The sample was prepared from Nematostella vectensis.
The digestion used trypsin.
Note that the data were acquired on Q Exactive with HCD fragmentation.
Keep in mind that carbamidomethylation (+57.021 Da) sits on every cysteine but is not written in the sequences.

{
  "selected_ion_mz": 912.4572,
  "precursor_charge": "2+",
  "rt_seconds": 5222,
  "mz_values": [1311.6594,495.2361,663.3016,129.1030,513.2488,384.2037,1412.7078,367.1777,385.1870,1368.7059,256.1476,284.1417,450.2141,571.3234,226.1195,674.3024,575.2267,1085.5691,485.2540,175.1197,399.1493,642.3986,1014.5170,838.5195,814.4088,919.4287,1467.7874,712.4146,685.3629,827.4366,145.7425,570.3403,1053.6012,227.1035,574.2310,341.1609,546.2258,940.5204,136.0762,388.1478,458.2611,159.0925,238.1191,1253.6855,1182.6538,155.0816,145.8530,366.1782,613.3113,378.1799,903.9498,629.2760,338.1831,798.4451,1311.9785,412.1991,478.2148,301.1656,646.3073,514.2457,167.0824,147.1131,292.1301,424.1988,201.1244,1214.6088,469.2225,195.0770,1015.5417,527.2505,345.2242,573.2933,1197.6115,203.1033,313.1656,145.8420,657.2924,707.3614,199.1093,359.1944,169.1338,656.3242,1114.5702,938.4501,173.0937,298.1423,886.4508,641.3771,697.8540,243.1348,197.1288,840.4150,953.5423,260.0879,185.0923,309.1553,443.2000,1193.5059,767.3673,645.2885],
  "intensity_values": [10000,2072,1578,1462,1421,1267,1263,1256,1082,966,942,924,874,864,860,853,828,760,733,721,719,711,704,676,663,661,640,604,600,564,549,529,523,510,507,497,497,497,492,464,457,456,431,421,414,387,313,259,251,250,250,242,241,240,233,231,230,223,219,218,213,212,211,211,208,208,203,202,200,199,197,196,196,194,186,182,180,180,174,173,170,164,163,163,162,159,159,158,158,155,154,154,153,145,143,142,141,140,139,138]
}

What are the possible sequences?
AGPWTPEATVENPEAVR
Match confidence: near certain

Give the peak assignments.
imm W = 159.0925 | y1 = 175.1197 | b3 = 226.1195 | PEA internal = 298.1423 | GPW internal = 341.1609 | y3 = 345.2242 | PWT-H2O internal = 367.1777 | a4 = 384.2037 | PWT internal = 385.1870 | b4 = 412.1991 | a5 = 485.2540 | b5-H2O = 495.2361 | b5 = 513.2488 | y5 = 571.3234 | y12++ = 656.3242 | y6 = 685.3629 | y13-H2O++ = 697.8540 | y7 = 814.4088 | precursor-NH3++ = 903.9498 | y9 = 1014.5170 | y10 = 1085.5691 | y11 = 1214.6088 | y12 = 1311.6594 | y13 = 1412.7078

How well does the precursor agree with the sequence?
The computed m/z is 912.4498; the error is therefore +8.1 ppm.

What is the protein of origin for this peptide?
Hcy-binding domain-containing protein (NEMVEDRAFT_v1g236455, A7RLS1), residues 35 to 51.